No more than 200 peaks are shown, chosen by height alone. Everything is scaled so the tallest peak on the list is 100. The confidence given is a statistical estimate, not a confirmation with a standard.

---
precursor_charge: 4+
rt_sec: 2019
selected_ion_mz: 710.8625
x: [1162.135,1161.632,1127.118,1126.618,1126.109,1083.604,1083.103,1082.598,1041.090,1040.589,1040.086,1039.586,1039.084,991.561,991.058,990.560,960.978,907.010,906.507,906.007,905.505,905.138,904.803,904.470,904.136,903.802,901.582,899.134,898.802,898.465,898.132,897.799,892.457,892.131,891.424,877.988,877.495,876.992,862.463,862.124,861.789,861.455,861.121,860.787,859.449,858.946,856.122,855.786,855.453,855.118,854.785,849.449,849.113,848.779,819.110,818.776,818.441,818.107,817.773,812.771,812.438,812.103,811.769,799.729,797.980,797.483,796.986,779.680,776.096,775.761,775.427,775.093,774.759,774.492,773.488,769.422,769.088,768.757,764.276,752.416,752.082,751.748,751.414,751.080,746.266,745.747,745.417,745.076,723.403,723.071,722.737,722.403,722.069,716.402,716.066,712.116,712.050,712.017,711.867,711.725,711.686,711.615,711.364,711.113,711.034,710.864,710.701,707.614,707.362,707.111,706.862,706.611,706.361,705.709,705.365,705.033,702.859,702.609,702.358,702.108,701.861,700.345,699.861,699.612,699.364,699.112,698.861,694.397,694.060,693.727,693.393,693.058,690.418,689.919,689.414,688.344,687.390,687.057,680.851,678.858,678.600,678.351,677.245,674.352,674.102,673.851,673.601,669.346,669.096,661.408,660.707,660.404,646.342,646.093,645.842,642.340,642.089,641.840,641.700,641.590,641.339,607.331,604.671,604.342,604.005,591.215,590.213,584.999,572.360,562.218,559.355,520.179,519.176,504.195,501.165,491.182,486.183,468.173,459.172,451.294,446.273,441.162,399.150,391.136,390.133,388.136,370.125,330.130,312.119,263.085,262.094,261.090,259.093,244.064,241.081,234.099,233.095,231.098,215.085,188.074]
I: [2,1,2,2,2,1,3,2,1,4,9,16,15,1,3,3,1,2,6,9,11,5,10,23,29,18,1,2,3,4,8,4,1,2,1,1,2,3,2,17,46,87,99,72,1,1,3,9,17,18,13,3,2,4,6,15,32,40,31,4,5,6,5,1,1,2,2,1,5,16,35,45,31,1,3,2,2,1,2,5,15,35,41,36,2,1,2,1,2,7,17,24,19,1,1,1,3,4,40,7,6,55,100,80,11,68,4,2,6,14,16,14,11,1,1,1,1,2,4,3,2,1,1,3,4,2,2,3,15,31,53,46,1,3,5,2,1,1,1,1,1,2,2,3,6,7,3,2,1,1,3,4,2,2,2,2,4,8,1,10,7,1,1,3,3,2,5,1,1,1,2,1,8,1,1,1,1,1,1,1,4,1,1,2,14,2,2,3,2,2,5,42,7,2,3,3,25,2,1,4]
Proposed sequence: MEEEASSPGLGC[Carbamidomethyl]SKPHLEKLTLGITR
Assignment confidence: 99%
PTMs: carbamidomethylation on C12
Molecular formula: C120H202N34O41S2
Calculated monoisotopic mass: 2839.4208 Da
Error: +0.0 ppm
Bonds covered: 19 of 25
Stretches of unproven order: S13-K14, P15-H16, L17-E18, G23-R26
Fragment assignments: 446.273 (y4), 559.355 (y5), 660.404 (y6), 773.488 (y7), 901.582 (y8), 451.294 (y8++), 572.360 (y10++), 689.414 (y12++), 796.986 (y14++), 876.992 (y15++), 584.999 (y15+++), 905.505 (y16++), 604.005 (y16+++), 641.700 (y17+++), 990.560 (y18++), 660.707 (y18+++), 1039.084 (y19++), 693.058 (y19+++), 1082.598 (y20++), 722.069 (y20+++), 1126.109 (y21++), 751.080 (y21+++), 1161.632 (y22++), 774.759 (y22+++), 817.773 (y23+++), 860.787 (y24+++), 645.842 (y24++++), 903.802 (y25+++), 261.090 (b2), 390.133 (b3), 519.176 (b4), 590.213 (b5), 677.245 (b6), 764.276 (b7), 501.165 (b4-H2O), 746.266 (b7-H2O), 233.095 (a2), 491.182 (a4), 562.218 (a5), 706.361 (p-H2O++++), 706.611 (p-NH3++++), 710.864 (p++++), 231.098 (EE-CO internal), 241.081 (EE-H2O internal), 259.093 (EE internal), 312.119 (EEA-H2O internal), 330.130 (EEA internal), 370.125 (EEE-H2O internal), 388.136 (EEE internal), 459.172 (EEEA internal), 234.099 (a2 isotope), 262.094 (b2 isotope), 391.136 (b3 isotope), 520.179 (b4 isotope), 591.215 (b5 isotope), 604.342 (y16+++ isotope), 604.671 (y16+++ 2nd isotope), 646.093 (y24++++ isotope), 646.342 (y24++++ 2nd isotope), 661.408 (y6 isotope), 689.919 (y12++ isotope), 690.418 (y12++ 2nd isotope), 693.393 (y19+++ isotope), 693.727 (y19+++ 2nd isotope), 694.060 (y19+++ 3rd isotope), 706.862 (p-NH3++++ isotope), 707.111 (p-NH3++++ 2nd isotope), 707.362 (p-NH3++++ 3rd isotope), 711.113 (p++++ isotope), 711.364 (p++++ 2nd isotope), 711.615 (p++++ 3rd isotope), 722.403 (y20+++ isotope), 722.737 (y20+++ 2nd isotope), 723.071 (y20+++ 3rd isotope), 751.414 (y21+++ isotope), 751.748 (y21+++ 2nd isotope), 752.082 (y21+++ 3rd isotope), 774.492 (y7 isotope), 775.093 (y22+++ isotope), 775.427 (y22+++ 2nd isotope), 775.761 (y22+++ 3rd isotope), 797.483 (y14++ isotope), 797.980 (y14++ 2nd isotope), 818.107 (y23+++ isotope), 818.441 (y23+++ 2nd isotope), 818.776 (y23+++ 3rd isotope), 861.121 (y24+++ isotope), 861.455 (y24+++ 2nd isotope), 861.789 (y24+++ 3rd isotope), 877.495 (y15++ isotope), 904.136 (y25+++ isotope), 904.470 (y25+++ 2nd isotope), 904.803 (y25+++ 3rd isotope), 906.007 (y16++ isotope), 906.507 (y16++ 2nd isotope), 907.010 (y16++ 3rd isotope), 991.058 (y18++ isotope), 991.561 (y18++ 2nd isotope), 1039.586 (y19++ isotope), 1040.086 (y19++ 2nd isotope), 1040.589 (y19++ 3rd isotope), 1083.103 (y20++ isotope), 1083.604 (y20++ 2nd isotope), 1126.618 (y21++ isotope), 1127.118 (y21++ 2nd isotope), 1162.135 (y22++ isotope)

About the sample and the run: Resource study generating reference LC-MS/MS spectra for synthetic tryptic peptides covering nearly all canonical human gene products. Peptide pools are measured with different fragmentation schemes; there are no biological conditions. Experimental condition: run type: standard. Fragmentation was carried out by HCD. Origin: chemical peptide synthesis.